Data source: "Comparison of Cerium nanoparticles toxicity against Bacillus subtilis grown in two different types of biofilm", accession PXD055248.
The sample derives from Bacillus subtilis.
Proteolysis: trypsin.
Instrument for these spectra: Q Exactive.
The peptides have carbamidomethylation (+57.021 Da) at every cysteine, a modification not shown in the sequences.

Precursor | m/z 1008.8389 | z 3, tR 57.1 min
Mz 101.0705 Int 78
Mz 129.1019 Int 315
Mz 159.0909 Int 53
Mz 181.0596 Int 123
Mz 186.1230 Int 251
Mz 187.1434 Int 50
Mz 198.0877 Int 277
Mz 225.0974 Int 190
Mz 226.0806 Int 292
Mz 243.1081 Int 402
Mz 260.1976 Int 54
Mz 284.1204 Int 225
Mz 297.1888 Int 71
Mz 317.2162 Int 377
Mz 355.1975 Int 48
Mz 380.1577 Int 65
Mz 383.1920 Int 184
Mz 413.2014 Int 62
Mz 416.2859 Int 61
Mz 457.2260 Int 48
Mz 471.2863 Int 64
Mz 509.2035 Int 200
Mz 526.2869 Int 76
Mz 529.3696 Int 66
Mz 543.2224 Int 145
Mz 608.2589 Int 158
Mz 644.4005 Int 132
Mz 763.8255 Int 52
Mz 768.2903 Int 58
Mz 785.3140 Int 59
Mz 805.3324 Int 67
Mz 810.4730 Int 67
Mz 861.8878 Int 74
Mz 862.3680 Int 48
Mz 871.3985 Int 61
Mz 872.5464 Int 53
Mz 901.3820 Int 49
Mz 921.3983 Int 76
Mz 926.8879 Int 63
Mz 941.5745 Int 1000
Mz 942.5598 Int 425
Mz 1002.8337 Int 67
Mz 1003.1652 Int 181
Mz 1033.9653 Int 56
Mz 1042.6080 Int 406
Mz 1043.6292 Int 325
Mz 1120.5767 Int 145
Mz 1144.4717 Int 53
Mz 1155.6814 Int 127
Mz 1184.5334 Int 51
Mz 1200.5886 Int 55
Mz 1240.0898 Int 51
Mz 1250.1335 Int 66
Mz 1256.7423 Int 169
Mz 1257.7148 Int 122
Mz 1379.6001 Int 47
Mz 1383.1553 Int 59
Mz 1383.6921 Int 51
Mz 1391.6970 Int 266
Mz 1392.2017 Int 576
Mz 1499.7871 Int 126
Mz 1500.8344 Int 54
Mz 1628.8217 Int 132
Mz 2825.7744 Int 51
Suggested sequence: QNPGEVCPAKWEEGGETLTPSLDLVGKI, probability 0.90
Modifications: only the fixed ones | Intensity explained: 67% | Bond coverage: 13 of 27 | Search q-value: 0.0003 | Protein: Alkyl hydroperoxide reductase C (ahpC, P80239) | Position in protein: 160-187 | Organism: Bacillus subtilis | Neutral mass: 3023.495 Da | Stretches of unproven order: Q1-N2, P3-E5, P8-E16, P20-L22, K27-I28
Ion assignments:
260.20: y2
317.22: y3
416.29: y4
529.37: y5
644.40: y6
941.57: y9
471.29: y9^2+
1042.61: y10
1155.68: y11
1256.74: y12
1120.58: y21^2+
1200.59: y22^2+
1250.13: y23^2+
1391.70: y26^2+
243.11: b2
785.31: b7
1383.16: b26^2+
225.10: b2-H2O
226.08: b2-NH3
380.16: b4-NH3
509.20: b5-NH3
608.26: b6-NH3
768.29: b7-NH3
1379.60: b12-NH3
926.89: b17-NH3^2+
1033.97: b19-NH3^2+
101.07: a1
1002.83: precursor-H2O^3+
1003.17: precursor-NH3^3+
186.12: int. GK
297.19: int. PAK
383.19: int. PGEV
413.20: int. PSLD
526.29: int. PSLDL
543.22: int. PGEVC
159.09: imm. W
1392.20: y26^2+ iso1